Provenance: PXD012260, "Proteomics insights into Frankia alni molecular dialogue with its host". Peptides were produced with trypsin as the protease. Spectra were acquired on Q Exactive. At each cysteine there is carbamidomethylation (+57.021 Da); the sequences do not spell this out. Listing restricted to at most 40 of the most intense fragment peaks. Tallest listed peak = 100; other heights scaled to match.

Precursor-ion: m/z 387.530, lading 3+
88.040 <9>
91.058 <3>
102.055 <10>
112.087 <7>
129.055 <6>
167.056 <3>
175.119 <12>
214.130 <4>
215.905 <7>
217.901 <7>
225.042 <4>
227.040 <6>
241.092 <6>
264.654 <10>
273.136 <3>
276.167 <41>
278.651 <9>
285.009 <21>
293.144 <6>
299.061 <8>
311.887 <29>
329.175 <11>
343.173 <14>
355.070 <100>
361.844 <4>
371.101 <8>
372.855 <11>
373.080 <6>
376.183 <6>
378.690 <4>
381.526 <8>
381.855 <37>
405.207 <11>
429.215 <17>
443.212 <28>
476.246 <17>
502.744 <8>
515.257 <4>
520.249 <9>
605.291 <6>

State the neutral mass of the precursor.
A neutral mass of 1159.568 Da follows from (m/z − 1.00728) × 3.

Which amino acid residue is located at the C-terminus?
Arginine (R).

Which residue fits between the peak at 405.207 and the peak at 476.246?
A residue mass of 71.037, that of alanine (A), matches the observed gap of 71.039.

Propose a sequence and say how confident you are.
NRREEAETR
Estimated probability: 99%

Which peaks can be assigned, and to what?
- 102.055: imm E
- 112.087: imm R-17
- 175.119: y1
- 214.130: b3^2
- 276.167: y2
- 278.651: b4^2
- 343.173: b5^2
- 378.690: b6^2
- 381.526: precursor-18^3
- 381.855: precursor-17^3
- 405.207: y3
- 443.212: b7^2
- 476.246: y4
- 515.257: y8-17^2
- 605.291: y5

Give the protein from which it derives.
Chaperone protein DnaK (dnaK, Q0RBC4), residues 501 to 509.

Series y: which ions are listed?
y1, y2, y3, y4 and y5.